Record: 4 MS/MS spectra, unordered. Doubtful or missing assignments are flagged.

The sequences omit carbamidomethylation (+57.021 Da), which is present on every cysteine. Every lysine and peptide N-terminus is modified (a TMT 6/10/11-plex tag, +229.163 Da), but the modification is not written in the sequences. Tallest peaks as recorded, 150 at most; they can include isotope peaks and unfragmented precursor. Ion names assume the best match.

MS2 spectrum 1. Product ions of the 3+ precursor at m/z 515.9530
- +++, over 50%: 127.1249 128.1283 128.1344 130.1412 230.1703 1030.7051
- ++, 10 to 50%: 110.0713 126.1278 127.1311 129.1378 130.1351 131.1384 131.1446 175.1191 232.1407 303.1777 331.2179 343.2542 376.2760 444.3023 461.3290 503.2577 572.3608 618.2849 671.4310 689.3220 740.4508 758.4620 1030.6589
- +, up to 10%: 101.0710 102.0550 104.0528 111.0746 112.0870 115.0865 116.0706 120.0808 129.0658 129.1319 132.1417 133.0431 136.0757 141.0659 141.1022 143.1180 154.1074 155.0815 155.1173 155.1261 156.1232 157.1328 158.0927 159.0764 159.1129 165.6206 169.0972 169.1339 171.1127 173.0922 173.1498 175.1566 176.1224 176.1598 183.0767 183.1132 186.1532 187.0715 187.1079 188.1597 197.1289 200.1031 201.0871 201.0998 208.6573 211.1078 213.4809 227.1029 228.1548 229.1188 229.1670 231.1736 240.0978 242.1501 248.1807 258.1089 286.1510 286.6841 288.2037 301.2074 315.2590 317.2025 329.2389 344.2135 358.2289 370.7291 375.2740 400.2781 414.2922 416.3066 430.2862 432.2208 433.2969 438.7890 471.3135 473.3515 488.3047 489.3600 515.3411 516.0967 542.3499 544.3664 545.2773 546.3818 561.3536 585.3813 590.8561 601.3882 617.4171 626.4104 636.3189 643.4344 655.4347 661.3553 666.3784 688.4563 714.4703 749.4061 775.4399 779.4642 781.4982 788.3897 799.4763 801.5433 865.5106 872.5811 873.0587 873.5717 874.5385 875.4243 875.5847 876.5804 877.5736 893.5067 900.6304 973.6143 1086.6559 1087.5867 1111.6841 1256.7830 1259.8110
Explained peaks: y1 +R (175.1191), y2 +Q (303.1777), y3 +E (432.2208), y4 +A (503.2577), y5 +D (618.2849), y6 +A (689.3220), y7 +V (788.3897), y8 +S (875.4243), b1 +T (331.2179), b2 +L (444.3023), b3 +Q (572.3608), b4 +V (671.4310), b5 +S (758.4620), y1-NH3 (158.0927), y2-NH3 (286.1510), b5-H2O (740.4508), a2 (416.3066), a3 (544.3664), a4 (643.4344), int ADA (258.1089), immonium Q (101.0710), immonium E (102.0550), immonium R-NH3 (112.0870), tag ion (230.1703), tag reporter (126.1278), tag reporter (127.1249), tag reporter (127.1311), tag reporter (128.1283), tag reporter (128.1344), tag reporter (129.1319), tag reporter (129.1378), tag reporter (130.1351), tag reporter (130.1412), tag reporter (131.1384), tag reporter (131.1446), tag reporter 13C (132.1417), y1 13C (176.1224), tag ion 13C (231.1736)
Best candidate: TLQVSVADAEQR (0.99)
Modified residues: only the fixed ones
Matched intensity: 62%
Specificity: one end was not made by the enzyme

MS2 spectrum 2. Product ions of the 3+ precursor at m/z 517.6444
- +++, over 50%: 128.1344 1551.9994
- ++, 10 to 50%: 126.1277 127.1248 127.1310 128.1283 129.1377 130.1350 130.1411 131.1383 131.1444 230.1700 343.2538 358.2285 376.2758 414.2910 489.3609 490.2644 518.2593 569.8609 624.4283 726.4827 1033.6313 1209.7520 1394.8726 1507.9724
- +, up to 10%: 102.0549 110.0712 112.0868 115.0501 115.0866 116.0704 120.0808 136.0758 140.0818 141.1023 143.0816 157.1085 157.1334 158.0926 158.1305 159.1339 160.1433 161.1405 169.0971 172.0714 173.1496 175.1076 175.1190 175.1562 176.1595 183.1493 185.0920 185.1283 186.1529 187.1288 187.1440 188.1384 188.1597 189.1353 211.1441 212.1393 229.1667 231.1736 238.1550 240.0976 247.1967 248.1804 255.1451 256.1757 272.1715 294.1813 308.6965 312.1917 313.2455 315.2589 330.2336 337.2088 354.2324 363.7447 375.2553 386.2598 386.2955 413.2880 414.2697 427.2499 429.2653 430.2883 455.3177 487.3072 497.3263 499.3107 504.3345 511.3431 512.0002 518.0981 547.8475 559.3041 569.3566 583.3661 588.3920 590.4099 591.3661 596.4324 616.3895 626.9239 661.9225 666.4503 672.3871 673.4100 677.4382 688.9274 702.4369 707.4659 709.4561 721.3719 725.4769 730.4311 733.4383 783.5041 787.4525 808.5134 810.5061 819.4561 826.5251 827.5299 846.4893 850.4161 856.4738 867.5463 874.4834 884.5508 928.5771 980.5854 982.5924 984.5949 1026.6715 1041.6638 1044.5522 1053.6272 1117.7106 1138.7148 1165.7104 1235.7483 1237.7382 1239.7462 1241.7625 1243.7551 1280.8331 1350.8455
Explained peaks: y1 +K (376.2758), y2 +I (489.3609), y3 +T (590.4099), y4 +S (677.4382), b1 +L (343.2538), b2 +S (430.2883), b4 +SV (616.3895), b5 +G (673.4100), b6 +G (730.4311), b7 +G (787.4525), b8 +S (874.4834), b3-H2O (499.3107), b8-H2O (856.4738), b10-H2O (1044.5522), a1 (315.2589), a4 (588.3920), a6 (702.4369), a8 (846.4893), tag ion (230.1700), tag reporter (126.1277), tag reporter (127.1248), tag reporter (127.1310), tag reporter (128.1283), tag reporter (128.1344), tag reporter (129.1377), tag reporter (130.1350), tag reporter (130.1411), tag reporter (131.1383), tag reporter (131.1444), tag ion 13C (231.1736)
Best candidate: LSSVGGGSSTIK (0.90)
Modified residues: only the fixed ones
Matched intensity: 36%
Specificity: one end was not made by the enzyme

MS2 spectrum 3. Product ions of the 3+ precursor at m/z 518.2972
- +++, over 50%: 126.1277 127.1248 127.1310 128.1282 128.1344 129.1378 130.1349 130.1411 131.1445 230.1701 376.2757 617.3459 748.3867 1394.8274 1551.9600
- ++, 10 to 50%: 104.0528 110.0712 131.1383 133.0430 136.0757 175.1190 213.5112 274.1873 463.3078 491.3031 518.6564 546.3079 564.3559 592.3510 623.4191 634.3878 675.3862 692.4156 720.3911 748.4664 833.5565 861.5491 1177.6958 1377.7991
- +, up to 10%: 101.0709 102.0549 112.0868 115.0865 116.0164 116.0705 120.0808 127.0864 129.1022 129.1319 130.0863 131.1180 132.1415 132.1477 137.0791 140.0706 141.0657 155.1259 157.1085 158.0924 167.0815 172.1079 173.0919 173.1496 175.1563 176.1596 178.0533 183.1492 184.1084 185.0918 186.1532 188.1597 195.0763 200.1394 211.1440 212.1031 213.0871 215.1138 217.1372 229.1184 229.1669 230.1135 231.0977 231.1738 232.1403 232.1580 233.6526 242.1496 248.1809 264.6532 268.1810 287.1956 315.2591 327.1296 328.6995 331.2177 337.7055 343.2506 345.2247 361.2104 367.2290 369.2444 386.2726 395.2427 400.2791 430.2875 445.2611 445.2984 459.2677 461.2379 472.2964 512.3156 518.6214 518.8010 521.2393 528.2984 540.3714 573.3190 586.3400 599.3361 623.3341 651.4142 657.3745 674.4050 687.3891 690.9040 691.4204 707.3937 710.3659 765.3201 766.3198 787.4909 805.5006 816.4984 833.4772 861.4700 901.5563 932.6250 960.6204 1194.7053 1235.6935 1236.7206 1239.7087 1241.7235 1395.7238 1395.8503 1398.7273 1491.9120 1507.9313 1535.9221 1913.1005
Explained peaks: y1 +K (376.2757), y2 +S (463.3078), y2^2 (232.1580), y3 +T (564.3559), y4 +Q (692.4156), y5 +I (805.5006), b1 +T (331.2177), b2 +N (445.2611), b3 +T (546.3079), b4 +A (617.3459), b5 +M (748.3867), b6 +I (861.4700), y2-H2O (445.2984), y4-H2O (674.4050), y4-NH3 (675.3862), y4-H2O^2 (337.7055), y5-H2O (787.4909), b3-H2O (528.2984), b4-H2O (599.3361), a5 (720.3911), a6 (833.4772), immonium Q (101.0709), immonium M (104.0528), tag ion (230.1701), tag reporter (126.1277), tag reporter (127.1248), tag reporter (127.1310), tag reporter (128.1282), tag reporter (128.1344), tag reporter (129.1319), tag reporter (129.1378), tag reporter (130.1349), tag reporter (130.1411), tag reporter (131.1383), tag reporter (131.1445), tag reporter 13C (132.1415), tag reporter 13C (132.1477), tag ion 13C (231.1738)
Best candidate: TNTAMIQTSK (0.99)
Modified residues: only the fixed ones
Matched intensity: 60%
Specificity: one end was not made by the enzyme

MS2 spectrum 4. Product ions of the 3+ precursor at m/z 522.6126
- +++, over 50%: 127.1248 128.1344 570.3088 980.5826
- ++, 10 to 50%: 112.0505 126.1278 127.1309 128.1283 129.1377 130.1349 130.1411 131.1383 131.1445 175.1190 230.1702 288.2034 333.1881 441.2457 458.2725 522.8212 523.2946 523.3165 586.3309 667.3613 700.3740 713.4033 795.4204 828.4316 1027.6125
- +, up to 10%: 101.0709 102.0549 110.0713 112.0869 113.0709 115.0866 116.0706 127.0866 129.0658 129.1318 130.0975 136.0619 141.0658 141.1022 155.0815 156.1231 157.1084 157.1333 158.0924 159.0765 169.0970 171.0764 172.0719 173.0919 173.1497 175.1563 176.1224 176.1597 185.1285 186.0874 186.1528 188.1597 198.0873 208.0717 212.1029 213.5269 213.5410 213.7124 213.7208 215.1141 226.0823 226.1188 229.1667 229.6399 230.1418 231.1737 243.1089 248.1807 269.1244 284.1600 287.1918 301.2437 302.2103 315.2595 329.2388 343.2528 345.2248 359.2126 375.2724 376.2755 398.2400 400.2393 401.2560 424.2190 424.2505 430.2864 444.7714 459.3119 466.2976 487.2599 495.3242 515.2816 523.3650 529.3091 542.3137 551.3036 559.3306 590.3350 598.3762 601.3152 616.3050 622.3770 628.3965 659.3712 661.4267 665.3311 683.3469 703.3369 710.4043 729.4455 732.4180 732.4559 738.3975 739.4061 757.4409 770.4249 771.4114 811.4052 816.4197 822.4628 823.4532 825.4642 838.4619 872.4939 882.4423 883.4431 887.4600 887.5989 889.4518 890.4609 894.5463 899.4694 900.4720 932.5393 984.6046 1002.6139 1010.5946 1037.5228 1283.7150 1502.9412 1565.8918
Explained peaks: y1 +R (175.1190), y2 +L (288.2034), y3 +G (345.2248), y4 +P[Oxidation] (458.2725), y4^2 (229.6399), y5 +A (529.3091), y6 +G (586.3309), y7 +N (700.3740), y8 +A (771.4114), y9 +G (828.4316), y10 +A (899.4694), b1 +G (287.1918), b2 +P[Oxidation] (400.2393), b4 +P[Oxidation]G (570.3088), b5 +P (667.3613), b6 +A (738.3975), b7 +G (795.4204), b10 +ANG (1037.5228), y1-H2O (157.1084), y1-NH3 (158.0924), y4-NH3 (441.2457), y7-NH3 (683.3469), y9-NH3 (811.4052), y10-NH3 (882.4423), a4 (542.3137), a6 (710.4043), int AG-CO (101.0709), int GP-CO (127.0866), int AG (129.0658), int PA-CO (141.1022), int GP (155.0815), int PA (169.0970), int P[Oxidation]G (171.0764), int NG (172.0719), int AN (186.0874), int GPA (226.1188), int GAN (243.1089), int P[Oxidation]GL (284.1600), immonium R-NH3 (112.0869), tag ion (230.1702), tag reporter (126.1278), tag reporter (127.1248), tag reporter (127.1309), tag reporter (128.1283), tag reporter (128.1344), tag reporter (129.1318), tag reporter (129.1377), tag reporter (130.1349), tag reporter (130.1411), tag reporter (131.1383), tag reporter (131.1445), y1 13C (176.1224), tag ion 13C (231.1737), b6 13C (739.4061), y10-NH3 13C (883.4431)
Best candidate: GP[Oxidation]P[Oxidation]GPAGANGAP[Oxidation]GLR (0.75)

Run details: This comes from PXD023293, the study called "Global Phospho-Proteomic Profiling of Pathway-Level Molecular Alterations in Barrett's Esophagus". The sample was sourced from Homo sapiens. The protease used was trypsin. The experiment used Q Exactive HF-X as its mass spectrometer. Where isotope peaks gave a fragment's charge, it was converted to its singly charged m/z.